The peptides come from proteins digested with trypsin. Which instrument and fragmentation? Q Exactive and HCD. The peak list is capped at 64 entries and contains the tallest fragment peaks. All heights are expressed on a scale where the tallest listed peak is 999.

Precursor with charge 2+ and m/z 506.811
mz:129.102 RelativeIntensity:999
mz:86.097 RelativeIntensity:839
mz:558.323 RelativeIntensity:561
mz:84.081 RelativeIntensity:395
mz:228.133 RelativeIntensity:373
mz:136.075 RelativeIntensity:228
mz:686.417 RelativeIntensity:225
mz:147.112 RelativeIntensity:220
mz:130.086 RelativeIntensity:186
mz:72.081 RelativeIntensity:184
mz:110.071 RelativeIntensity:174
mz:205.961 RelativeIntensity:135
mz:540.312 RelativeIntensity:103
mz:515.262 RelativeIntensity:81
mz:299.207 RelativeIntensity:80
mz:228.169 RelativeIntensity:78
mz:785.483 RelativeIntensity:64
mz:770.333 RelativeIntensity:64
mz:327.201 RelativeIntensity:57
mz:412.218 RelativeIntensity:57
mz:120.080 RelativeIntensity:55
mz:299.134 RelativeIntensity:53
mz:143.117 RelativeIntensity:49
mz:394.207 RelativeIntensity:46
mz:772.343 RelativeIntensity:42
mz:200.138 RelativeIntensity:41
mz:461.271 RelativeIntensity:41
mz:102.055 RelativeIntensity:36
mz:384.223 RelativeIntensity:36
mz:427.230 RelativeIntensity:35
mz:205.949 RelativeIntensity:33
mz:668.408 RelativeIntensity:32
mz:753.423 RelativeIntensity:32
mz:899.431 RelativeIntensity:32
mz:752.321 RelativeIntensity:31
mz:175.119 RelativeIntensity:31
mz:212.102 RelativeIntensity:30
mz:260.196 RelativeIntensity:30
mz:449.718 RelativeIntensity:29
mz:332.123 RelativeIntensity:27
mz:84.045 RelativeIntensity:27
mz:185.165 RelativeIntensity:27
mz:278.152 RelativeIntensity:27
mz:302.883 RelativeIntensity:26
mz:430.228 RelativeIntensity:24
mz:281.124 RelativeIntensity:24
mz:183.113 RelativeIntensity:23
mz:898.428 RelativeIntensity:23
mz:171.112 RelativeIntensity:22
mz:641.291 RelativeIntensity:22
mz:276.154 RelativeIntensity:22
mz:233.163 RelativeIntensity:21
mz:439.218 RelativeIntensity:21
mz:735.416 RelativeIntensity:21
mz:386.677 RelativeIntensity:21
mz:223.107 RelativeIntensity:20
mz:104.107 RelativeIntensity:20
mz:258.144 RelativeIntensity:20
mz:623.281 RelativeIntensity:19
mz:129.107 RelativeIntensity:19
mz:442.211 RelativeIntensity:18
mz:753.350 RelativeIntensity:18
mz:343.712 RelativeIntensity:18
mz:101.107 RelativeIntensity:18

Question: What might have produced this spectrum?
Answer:
#1 GGLVKPGGSLK (confidence 99%)

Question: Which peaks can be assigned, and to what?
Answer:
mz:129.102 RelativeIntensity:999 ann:y1-H2O
mz:86.097 RelativeIntensity:839 ann:imm L/I
mz:558.323 RelativeIntensity:561 ann:y6
mz:84.081 RelativeIntensity:395 ann:imm K-NH3
mz:228.133 RelativeIntensity:373 ann:b3
mz:136.075 RelativeIntensity:228 ann:n/a
mz:686.417 RelativeIntensity:225 ann:y7
mz:147.112 RelativeIntensity:220 ann:y1
mz:130.086 RelativeIntensity:186 ann:y1-NH3
mz:72.081 RelativeIntensity:184 ann:imm V
mz:110.071 RelativeIntensity:174 ann:n/a
mz:205.961 RelativeIntensity:135 ann:n/a
mz:540.312 RelativeIntensity:103 ann:y6-H2O
mz:515.262 RelativeIntensity:81 ann:n/a
mz:299.207 RelativeIntensity:80 ann:a4
mz:228.169 RelativeIntensity:78 ann:internal VK
mz:785.483 RelativeIntensity:64 ann:y8
mz:770.333 RelativeIntensity:64 ann:n/a
mz:327.201 RelativeIntensity:57 ann:b4
mz:412.218 RelativeIntensity:57 ann:internal PGGSL
mz:120.080 RelativeIntensity:55 ann:n/a
mz:299.134 RelativeIntensity:53 ann:internal PGGS
mz:143.117 RelativeIntensity:49 ann:internal GL-CO
mz:394.207 RelativeIntensity:46 ann:n/a
mz:772.343 RelativeIntensity:42 ann:n/a
mz:200.138 RelativeIntensity:41 ann:a3
mz:461.271 RelativeIntensity:41 ann:y5
mz:102.055 RelativeIntensity:36 ann:n/a
mz:384.223 RelativeIntensity:36 ann:n/a
mz:427.230 RelativeIntensity:35 ann:n/a
mz:205.949 RelativeIntensity:33 ann:n/a
mz:668.408 RelativeIntensity:32 ann:y7-H2O
mz:753.423 RelativeIntensity:32 ann:b9
mz:899.431 RelativeIntensity:32 ann:n/a
mz:752.321 RelativeIntensity:31 ann:n/a
mz:175.119 RelativeIntensity:31 ann:n/a
mz:212.102 RelativeIntensity:30 ann:internal PGG
mz:260.196 RelativeIntensity:30 ann:y2
mz:449.718 RelativeIntensity:29 ann:n/a
mz:332.123 RelativeIntensity:27 ann:n/a
mz:84.045 RelativeIntensity:27 ann:n/a
mz:185.165 RelativeIntensity:27 ann:n/a
mz:278.152 RelativeIntensity:27 ann:n/a
mz:302.883 RelativeIntensity:26 ann:n/a
mz:430.228 RelativeIntensity:24 ann:n/a
mz:281.124 RelativeIntensity:24 ann:n/a
mz:183.113 RelativeIntensity:23 ann:n/a
mz:898.428 RelativeIntensity:23 ann:n/a
mz:171.112 RelativeIntensity:22 ann:internal GL
mz:641.291 RelativeIntensity:22 ann:n/a
mz:276.154 RelativeIntensity:22 ann:n/a
mz:233.163 RelativeIntensity:21 ann:n/a
mz:439.218 RelativeIntensity:21 ann:n/a
mz:735.416 RelativeIntensity:21 ann:b9-H2O
mz:386.677 RelativeIntensity:21 ann:n/a
mz:223.107 RelativeIntensity:20 ann:n/a
mz:104.107 RelativeIntensity:20 ann:n/a
mz:258.144 RelativeIntensity:20 ann:internal GSL
mz:623.281 RelativeIntensity:19 ann:n/a
mz:129.107 RelativeIntensity:19 ann:n/a
mz:442.211 RelativeIntensity:18 ann:n/a
mz:753.350 RelativeIntensity:18 ann:n/a
mz:343.712 RelativeIntensity:18 ann:y7 2+
mz:101.107 RelativeIntensity:18 ann:imm K

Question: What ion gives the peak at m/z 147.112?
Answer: m/z 147.112 is identified as y1, representing the last residue (K), charge 1+.

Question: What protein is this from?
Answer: Ig heavy chain V region 345 (P18526), residues 28 to 38; it is shared, with other genes numbering 43.